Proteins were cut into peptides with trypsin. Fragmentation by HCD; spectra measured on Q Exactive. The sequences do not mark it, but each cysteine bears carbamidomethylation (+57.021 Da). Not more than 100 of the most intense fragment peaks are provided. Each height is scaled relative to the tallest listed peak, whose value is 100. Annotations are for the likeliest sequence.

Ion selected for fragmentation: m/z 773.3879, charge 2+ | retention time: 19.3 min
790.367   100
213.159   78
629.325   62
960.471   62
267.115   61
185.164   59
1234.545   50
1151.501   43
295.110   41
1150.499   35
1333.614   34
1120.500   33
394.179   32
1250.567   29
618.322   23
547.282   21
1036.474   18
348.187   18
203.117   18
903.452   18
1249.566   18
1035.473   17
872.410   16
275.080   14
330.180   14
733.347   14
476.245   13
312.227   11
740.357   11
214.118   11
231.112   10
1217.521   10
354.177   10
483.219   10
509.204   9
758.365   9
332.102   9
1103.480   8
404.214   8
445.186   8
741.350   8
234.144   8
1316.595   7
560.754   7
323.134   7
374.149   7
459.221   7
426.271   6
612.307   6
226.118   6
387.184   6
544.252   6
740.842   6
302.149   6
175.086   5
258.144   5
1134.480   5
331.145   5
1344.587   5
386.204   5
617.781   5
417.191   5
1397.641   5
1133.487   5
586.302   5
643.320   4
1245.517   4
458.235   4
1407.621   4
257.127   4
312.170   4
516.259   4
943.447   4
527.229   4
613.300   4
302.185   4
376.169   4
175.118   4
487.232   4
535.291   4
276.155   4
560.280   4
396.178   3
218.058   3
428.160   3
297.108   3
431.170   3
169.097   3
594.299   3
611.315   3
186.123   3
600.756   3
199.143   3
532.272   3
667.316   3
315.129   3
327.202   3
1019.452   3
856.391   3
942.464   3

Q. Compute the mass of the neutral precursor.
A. 1544.761 Da [(m/z − 1.00728) × 2].

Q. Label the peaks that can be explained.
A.
* 234.144 = y2 +SK
* 348.187 = y3 +N
* 476.245 = y4 +Q
* 547.282 = y5 +A
* 618.322 = y6 +A
* 733.347 = y7 +D
* 790.367 = y8 +G
* 903.452 = y9 +I
* 960.471 = y10 +G
* 1120.500 = y11 +C
* 560.754 = y11^2
* 1234.545 = y12 +N
* 617.781 = y12^2
* 1333.614 = y13 +V
* 667.316 = y13^2
* 213.159 = b2 +IV
* 312.227 = b3 +V
* 426.271 = b4 +N
* 586.302 = b5 +C
* 643.320 = b6 +G
* 330.180 = y3-H2O
* 458.235 = y4-H2O
* 459.221 = y4-NH3
* 942.464 = y10-H2O
* 943.447 = y10-NH3
* 1103.480 = y11-NH3
* 1217.521 = y12-NH3
* 1316.595 = y13-NH3
* 185.164 = a2
* 186.123 = int VN-CO
* 199.143 = int VV
* 214.118 = int VN
* 218.058 = int CG
* 275.080 = int NC
* 315.129 = int GDAA
* 331.145 = int CGI
* 332.102 = int NCG
* 374.149 = int VNC
* 431.170 = int VNCG
* 445.186 = int NCGI

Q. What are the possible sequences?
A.
  IVVNCGIGDAAQNSK (99%)
Apparently also in the isolation window: M[Oxidation]FVDYNEPQQEK/2 at m/z 772.34, with y2 276.155, b2 295.110, b3 394.179, y3 404.214, b4 509.204, y4 532.272, y5 629.325, y6 758.365, y7 872.410, y8 1035.473, y9 1150.499, y10 1249.566